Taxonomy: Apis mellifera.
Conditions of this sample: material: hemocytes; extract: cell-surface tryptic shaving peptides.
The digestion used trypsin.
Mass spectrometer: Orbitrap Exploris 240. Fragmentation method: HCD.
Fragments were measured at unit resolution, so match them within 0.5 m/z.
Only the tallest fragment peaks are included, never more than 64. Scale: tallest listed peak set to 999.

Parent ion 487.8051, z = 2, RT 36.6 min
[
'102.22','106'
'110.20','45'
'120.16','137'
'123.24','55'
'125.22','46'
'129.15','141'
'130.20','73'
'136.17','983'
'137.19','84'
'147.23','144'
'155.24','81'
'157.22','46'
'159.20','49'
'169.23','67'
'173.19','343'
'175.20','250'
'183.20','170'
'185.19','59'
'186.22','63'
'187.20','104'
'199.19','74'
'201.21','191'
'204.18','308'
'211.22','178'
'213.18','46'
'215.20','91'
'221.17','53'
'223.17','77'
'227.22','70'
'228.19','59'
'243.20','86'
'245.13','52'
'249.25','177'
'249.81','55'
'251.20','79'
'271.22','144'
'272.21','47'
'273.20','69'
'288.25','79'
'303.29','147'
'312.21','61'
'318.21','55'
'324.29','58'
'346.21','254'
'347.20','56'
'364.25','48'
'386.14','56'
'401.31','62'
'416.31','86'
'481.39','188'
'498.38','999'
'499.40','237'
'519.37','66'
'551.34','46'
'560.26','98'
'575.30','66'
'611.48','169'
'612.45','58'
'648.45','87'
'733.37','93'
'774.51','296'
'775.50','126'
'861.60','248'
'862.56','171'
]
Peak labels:
175.20: y1 +R
288.25: y2 +I
401.31: y3 +I
498.38: y4 +P
249.81: y4^2
611.48: y5 +I
774.51: y6 +Y
861.60: y7 +S
201.21: b2 +LS
364.25: b3 +Y
157.22: y1-H2O
271.22: y2-NH3
481.39: y4-NH3
183.20: b2-H2O
346.21: b3-H2O
173.19: a2
136.17: immonium Y
499.40: y4 iso1
612.45: y5 iso1
775.50: y6 iso1
862.56: y7 iso1
Proposed peptide: LSYIPIIR - near certain, 99%
PTMs: none | Molecular formula: C47H79N11O11 | Monoisotopic mass: 973.5961 Da | Mass error: -0.4 ppm | Explained intensity: 58% | Backbone bonds with an ion: 7 of 7 | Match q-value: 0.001 | Source protein: Uncharacterized protein LOC100576765 (LOC100576765, A0A7M7L384) | Organism: Apis mellifera | Precursor neutral mass: 973.596 Da | Cleavage: one end was not made by the enzyme